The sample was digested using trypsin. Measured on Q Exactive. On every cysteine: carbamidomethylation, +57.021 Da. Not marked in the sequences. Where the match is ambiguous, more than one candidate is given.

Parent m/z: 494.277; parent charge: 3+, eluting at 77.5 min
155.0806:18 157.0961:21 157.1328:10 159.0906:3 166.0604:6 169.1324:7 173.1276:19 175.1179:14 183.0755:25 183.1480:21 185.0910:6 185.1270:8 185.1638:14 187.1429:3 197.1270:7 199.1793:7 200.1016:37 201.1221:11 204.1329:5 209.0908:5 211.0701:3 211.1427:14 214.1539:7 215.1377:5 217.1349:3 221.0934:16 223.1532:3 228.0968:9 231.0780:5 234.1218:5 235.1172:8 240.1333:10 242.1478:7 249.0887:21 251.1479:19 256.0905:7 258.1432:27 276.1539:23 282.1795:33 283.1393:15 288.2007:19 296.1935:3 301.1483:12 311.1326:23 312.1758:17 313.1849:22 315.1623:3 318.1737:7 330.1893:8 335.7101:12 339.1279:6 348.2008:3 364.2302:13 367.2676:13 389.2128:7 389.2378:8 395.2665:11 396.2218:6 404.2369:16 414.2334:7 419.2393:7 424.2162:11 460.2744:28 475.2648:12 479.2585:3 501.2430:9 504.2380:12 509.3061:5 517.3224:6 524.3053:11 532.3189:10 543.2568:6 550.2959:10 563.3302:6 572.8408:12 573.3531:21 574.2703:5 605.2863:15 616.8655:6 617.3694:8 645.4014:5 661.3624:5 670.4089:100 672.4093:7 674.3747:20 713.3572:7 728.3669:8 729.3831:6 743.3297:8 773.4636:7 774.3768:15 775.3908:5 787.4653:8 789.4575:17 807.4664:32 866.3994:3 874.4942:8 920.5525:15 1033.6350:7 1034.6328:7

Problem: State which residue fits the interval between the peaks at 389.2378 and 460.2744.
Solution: The interval measures 71.0366 and matches alanine (A), residue mass 71.0371.

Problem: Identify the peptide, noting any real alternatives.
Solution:
* M(+15.99)TAQLIHPIAIEK, 0.99

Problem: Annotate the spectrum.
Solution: 276.1539: y2; 389.2378: y3; 460.2744: y4; 573.3531: y5; 670.4089: y6; 335.7101: y6^2; 807.4664: y7; 404.2369: y7^2; 920.5525: y8; 1033.6350: y9; 517.3224: y9^2; 616.8655: y11^2; 249.0887: b2; 258.1432: y2-H2O; 789.4575: y7-H2O; 572.8408: y10-NH3^2; 185.0910: b2-CH4SO; 231.0780: b2-H2O; 543.2568: b5-H2O; 221.0934: a2; 282.1795: internal PIA; 283.1393: internal TAQ-H2O; 301.1483: internal TAQ; 313.1849: internal AQL; 348.2008: internal IHP; 364.2302: internal LIH; 414.2334: internal TAQL; 419.2393: internal HPIA; 524.3053: internal PIAIE; 617.3694: y11^2+i; 1034.6328: y9+i

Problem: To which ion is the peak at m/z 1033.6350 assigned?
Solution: Peak at m/z 1033.6350, assigned y9: the last 9 residues (LIHPIAIEK), charge 1+.

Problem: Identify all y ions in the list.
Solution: y2, y3, y4, y5, y6, y7, y8, y9 and y11.

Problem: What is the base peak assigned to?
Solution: The ion y6 accounts for m/z 670.4089: the last 6 residues (PIAIEK), charge 1+.

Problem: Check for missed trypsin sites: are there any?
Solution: Zero missed sites.